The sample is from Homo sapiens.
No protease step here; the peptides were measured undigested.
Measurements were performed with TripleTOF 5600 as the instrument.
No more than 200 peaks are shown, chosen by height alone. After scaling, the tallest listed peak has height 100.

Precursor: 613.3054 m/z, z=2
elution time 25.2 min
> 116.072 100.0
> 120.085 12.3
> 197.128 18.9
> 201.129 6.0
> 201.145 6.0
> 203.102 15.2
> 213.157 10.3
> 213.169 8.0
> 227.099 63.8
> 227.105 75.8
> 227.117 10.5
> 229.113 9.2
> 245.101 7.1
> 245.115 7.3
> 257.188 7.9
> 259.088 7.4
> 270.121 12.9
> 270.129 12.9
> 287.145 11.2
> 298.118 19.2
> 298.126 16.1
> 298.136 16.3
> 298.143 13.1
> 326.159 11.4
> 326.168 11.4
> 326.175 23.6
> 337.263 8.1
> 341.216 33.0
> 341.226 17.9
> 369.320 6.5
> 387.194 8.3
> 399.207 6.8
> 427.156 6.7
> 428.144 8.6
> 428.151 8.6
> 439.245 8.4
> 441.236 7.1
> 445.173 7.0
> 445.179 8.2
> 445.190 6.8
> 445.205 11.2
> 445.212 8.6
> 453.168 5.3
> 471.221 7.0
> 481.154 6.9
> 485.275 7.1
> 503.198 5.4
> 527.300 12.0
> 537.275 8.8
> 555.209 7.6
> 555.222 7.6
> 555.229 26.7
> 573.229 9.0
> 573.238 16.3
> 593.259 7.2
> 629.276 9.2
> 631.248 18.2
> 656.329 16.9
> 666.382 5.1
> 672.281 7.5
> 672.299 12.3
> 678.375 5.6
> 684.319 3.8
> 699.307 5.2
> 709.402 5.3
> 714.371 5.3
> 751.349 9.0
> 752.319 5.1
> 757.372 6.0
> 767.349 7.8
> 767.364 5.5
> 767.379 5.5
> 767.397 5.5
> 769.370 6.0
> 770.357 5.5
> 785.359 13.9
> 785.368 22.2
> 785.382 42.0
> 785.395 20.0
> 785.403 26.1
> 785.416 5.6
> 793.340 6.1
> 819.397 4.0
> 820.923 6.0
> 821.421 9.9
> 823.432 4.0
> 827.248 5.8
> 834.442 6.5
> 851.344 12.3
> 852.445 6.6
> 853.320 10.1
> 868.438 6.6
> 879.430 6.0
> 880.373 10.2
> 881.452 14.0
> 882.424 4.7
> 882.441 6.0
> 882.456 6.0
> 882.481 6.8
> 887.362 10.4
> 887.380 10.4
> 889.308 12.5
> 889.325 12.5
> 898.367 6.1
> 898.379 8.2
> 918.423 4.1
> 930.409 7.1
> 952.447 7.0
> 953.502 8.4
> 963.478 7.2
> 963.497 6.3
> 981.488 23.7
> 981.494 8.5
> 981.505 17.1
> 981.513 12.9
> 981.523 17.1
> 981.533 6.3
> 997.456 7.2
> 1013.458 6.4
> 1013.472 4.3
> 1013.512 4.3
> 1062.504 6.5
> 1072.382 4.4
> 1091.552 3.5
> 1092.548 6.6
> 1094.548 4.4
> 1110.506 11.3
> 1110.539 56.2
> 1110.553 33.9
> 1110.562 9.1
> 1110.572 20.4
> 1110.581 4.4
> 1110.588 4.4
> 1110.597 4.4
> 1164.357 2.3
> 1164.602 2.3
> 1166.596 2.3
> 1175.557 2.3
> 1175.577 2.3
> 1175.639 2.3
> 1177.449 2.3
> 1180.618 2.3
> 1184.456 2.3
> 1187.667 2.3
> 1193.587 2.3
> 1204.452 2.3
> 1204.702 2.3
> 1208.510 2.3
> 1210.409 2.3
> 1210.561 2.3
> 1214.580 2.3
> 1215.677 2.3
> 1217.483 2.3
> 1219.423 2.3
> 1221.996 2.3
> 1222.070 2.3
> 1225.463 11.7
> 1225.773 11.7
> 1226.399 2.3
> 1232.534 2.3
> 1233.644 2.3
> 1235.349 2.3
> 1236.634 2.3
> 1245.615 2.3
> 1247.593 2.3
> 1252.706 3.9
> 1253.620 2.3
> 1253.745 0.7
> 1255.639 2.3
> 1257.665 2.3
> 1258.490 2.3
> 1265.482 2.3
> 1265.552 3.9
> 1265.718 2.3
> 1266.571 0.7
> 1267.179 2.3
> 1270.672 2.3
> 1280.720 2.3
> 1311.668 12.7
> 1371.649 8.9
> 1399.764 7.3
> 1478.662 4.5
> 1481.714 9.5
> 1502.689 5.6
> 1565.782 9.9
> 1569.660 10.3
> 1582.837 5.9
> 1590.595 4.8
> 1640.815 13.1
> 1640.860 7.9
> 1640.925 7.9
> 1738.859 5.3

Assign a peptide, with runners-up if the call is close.
IVQWEEPVEP, probability 0.90

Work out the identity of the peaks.
116.072: y1
227.105: y2-H2O
785.382: b6
1110.553: b9
341.216: b3
981.505: b8
656.329: b5
527.300: b4
326.168: y3-H2O
213.157: b2
573.229: int(QWEE)
245.115: y2
963.478: b8-H2O
441.236: y4
445.173: int(WEE)
1092.548: b9-H2O
1013.458: y8
882.441: b7
767.379: b6-H2O

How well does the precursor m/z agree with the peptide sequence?
By calculation the m/z is 613.3086, which means an error of -5.2 ppm.

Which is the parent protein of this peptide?
Receptor-type tyrosine-protein phosphatase S (PTPRS, Q13332), residues 444 to 453.

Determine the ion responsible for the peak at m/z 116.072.
The peak at m/z 116.072 belongs to y1, i.e. the last residue (P), charge 1+.